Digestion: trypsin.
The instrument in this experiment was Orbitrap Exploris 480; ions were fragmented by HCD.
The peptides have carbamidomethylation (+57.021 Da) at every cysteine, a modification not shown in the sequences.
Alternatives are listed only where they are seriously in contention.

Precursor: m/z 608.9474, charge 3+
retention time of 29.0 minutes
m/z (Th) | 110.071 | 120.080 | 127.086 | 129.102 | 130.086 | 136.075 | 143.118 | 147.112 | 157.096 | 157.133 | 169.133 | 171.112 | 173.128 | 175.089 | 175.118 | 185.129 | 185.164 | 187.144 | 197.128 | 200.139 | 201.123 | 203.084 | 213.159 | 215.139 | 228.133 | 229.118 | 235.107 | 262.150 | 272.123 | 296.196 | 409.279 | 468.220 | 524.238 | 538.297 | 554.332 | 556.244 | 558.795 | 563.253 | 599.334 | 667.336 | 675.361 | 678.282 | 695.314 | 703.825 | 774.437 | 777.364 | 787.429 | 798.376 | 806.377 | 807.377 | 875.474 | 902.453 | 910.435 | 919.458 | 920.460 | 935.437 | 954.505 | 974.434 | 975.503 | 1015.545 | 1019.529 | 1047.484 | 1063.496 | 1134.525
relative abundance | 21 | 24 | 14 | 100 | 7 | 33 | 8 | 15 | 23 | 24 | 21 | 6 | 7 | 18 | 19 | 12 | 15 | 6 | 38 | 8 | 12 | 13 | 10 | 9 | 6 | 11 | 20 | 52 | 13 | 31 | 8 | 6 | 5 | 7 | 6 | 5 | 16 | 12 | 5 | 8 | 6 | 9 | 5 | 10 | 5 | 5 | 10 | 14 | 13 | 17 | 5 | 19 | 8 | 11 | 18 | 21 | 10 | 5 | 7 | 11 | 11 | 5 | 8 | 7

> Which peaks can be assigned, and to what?
y1+ +R	175.118
y4+ +YVT	538.297
y5+ +E	667.336
y6+ +M	798.376
y7+ +H	935.437
y7++	468.220
y8+ +Q	1063.496
y9+ +A	1134.525
y12++ +GTN	703.825
y13++ +F	777.364
b2+ +GV	157.096
b3+ +D	272.123
y12-NH3++	695.314
a2+	129.102
imm H	110.071
imm F	120.080
imm Y	136.075

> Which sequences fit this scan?
GVDFGTNAQHMEYVTR, high, 99%

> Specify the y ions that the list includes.
y1, y4, y5, y6, y7, y8, y9, y12 and y13.

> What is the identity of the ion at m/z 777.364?
You are looking at y13++ at m/z 777.364, which corresponds to the last 13 residues (FGTNAQHMEYVTR), charge 2+.